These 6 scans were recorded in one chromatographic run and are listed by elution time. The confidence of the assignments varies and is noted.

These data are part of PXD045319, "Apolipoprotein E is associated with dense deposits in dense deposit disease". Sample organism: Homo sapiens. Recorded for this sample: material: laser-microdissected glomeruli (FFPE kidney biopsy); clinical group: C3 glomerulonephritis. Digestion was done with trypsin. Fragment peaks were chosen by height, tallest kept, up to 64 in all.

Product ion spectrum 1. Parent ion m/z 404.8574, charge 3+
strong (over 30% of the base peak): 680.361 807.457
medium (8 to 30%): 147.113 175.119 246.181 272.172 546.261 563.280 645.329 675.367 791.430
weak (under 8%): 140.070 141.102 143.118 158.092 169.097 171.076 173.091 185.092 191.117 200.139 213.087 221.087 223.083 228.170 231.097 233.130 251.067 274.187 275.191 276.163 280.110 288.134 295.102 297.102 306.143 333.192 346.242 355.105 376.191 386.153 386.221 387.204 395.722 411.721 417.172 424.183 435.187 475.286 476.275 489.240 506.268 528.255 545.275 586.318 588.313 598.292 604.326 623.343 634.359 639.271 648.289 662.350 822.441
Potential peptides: {"ETC[Carbamidomethyl]FAEEGK[Methyl]K": "35%"}
What each peak is: 147.113 (y1); 675.367 (y6); 604.326 (y5); 475.286 (y4); 231.097 (b2); 346.242 (y3); 213.087 (b2-H2O); 586.318 (y5-H2O); 822.441 (y7); 411.721 (y7++)

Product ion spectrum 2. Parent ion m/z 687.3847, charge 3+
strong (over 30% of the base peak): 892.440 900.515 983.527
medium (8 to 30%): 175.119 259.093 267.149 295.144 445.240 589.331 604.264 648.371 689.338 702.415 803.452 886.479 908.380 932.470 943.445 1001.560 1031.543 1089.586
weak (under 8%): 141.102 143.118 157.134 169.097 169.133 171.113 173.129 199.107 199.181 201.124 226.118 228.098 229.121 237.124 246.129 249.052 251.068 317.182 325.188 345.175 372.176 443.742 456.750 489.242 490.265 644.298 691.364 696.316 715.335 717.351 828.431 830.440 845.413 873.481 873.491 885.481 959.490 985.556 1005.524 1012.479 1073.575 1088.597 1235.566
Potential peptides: {"YTKK[Formyl]VPQVSTPTLVEVSR": "35%", "YTK[Formyl]KVPQVSTPTLVEVSR": "30%", "[Formyl]-YTKKVPQVSTPTLVEVSR": "20%"}
These differ only in where the modification sits.
What each peak is, taking the likeliest candidate: 900.515 (y8); 648.371 (b5); 1001.560 (y9); 702.415 (y6); 175.119 (y1); 589.331 (y5); 325.188 (internal VPQ); 1088.597 (y10); 873.481 (b7); 490.265 (y4); 237.124 (a2)

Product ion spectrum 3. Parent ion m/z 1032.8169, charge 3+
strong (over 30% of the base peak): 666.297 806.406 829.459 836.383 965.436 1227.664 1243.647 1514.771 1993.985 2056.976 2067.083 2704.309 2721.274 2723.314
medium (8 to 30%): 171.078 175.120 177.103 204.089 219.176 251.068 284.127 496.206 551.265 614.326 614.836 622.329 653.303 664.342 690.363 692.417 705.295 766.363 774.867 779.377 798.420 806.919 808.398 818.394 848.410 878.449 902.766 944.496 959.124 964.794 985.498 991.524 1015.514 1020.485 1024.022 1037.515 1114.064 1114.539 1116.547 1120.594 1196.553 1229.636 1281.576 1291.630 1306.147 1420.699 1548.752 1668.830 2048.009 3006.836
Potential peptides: {"GFP[Oxidation]GP[Oxidation]P[Oxidation]GPDGLP[Oxidation]GSMGPP[Oxidation]GTP[Oxidation]SVDHGFLVTR": "25%", "GFP[Oxidation]GP[Oxidation]P[Oxidation]GPDGLPGSM[Oxidation]GPP[Oxidation]GTP[Oxidation]SVDHGFLVTR": "5%", "GFP[Oxidation]GPP[Oxidation]GP[Oxidation]DGLPGSM[Oxidation]GPP[Oxidation]GTP[Oxidation]SVDHGFLVTR": "5%"}
These differ only in where the modification sits.
What each peak is, taking the likeliest candidate: 2056.976 (y20); 1243.647 (y11); 829.459 (y7); 2704.309 (y27-H2O); 1514.771 (y14); 806.406 (y15++); 964.794 (y29+++); 622.329 (y11++); 175.120 (y1); 1668.830 (y16); 944.496 (y8); 177.103 (a2); 692.417 (y6); 496.206 (internal P[Oxidation]P[Oxidation]GPD); 664.342 (y12-NH3++); 1114.064 (y22++); 1020.485 (y20-NH3++); 284.127 (internal P[Oxidation]GP[Oxidation])

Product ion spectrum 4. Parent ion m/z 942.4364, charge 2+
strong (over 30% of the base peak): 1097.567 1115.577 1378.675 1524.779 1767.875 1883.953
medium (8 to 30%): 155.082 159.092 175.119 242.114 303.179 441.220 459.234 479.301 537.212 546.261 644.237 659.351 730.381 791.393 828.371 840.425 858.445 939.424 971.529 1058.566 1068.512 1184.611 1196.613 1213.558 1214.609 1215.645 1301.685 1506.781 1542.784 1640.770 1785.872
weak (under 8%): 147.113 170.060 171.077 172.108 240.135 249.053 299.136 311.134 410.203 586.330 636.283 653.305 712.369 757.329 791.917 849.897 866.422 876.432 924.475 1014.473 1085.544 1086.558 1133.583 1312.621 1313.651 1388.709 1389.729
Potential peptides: {"WGPGSSVGSLQALSSS[Phospho]QR": "80%", "WGPGSSVGSLQALSS[Phospho]SQR": "15%"}
These differ only in where the modification sits.
What each peak is, taking the likeliest candidate: 1115.577 (y11-H3PO4); 1542.784 (y16-H3PO4); 546.261 (y5-H3PO4); 858.445 (y8-H3PO4); 1213.558 (y11); 1301.685 (y13-H3PO4); 175.119 (y1); 730.381 (y7-H3PO4); 1058.566 (y10-H3PO4); 303.179 (y2); 971.529 (y9-H3PO4); 644.237 (y5); 659.351 (y6-H3PO4); 828.371 (y7); 159.092 (immonium W); 1640.770 (y16); 459.234 (y4-H3PO4); 242.114 (internal PGS); 1312.621 (y12); 653.305 (b7-H2O); 299.136 (internal GPGS); 1388.709 (y14-H3PO4); 757.329 (y6)

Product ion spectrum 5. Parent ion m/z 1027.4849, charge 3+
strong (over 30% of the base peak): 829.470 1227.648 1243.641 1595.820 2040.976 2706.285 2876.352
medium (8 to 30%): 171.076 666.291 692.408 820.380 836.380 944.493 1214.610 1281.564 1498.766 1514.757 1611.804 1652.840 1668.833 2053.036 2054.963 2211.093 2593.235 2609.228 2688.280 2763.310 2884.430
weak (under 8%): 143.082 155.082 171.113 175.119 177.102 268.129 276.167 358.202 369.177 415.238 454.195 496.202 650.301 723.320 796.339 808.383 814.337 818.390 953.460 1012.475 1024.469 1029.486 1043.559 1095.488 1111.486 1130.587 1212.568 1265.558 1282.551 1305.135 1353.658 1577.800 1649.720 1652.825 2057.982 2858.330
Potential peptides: {"GFP[Oxidation]GPP[Oxidation]GP[Oxidation]DGLP[Oxidation]GSMGPP[Oxidation]GTPSVDHGFLVTR": "30%", "GFP[Oxidation]GP[Oxidation]P[Oxidation]GPDGLP[Oxidation]GSMGPP[Oxidation]GTPSVDHGFLVTR": "15%", "GFP[Oxidation]GPP[Oxidation]GPDGLP[Oxidation]GSM[Oxidation]GPP[Oxidation]GTPSVDHGFLVTR": "15%"}
These differ only in where the modification sits.
What each peak is, taking the likeliest candidate: 1227.648 (y11); 2706.285 (y27); 2876.352 (y29); 1595.820 (y15); 2040.976 (y20); 829.470 (y7); 1498.766 (y14); 2688.280 (y27-H2O); 1652.840 (y16); 692.408 (y6); 944.493 (y8); 171.076 (internal P[Oxidation]G); 2609.228 (y26); 2763.310 (y28); 2211.093 (y22); 496.202 (internal PP[Oxidation]GP[Oxidation]D); 177.102 (a2); 1577.800 (y15-H2O); 415.238 (y7++); 2858.330 (y29-H2O); 369.177 (internal PP[Oxidation]GT); 1353.658 (y27++); 1012.475 (y20-NH3++); 1130.587 (y10); 171.113 (internal GL); 1043.559 (y9); 175.119 (y1); 155.082 (internal GP); 143.082 (internal P[Oxidation]G-CO); 276.167 (y2); 268.129 (internal P[Oxidation]GP)

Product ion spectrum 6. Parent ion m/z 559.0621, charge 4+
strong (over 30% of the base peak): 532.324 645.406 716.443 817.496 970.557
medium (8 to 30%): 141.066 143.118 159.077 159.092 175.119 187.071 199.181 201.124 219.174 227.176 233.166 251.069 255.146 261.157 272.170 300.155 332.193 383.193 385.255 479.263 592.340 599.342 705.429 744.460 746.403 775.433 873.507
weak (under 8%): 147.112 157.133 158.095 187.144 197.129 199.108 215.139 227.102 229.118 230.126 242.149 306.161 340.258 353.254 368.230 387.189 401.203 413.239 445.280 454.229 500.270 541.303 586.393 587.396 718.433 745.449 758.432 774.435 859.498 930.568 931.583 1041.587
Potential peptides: {"K[Methyl]EDLVFIFWAPESAPLK[Methyl]SK": "40%"}
What each peak is: 970.557 (y9); 746.403 (b6); 159.092 (immonium W); 599.342 (b5); 873.507 (y8); 744.460 (y7); 500.270 (b4); 387.189 (b3); 859.498 (b7); 586.393 (y5); 147.112 (y1); 1041.587 (y10)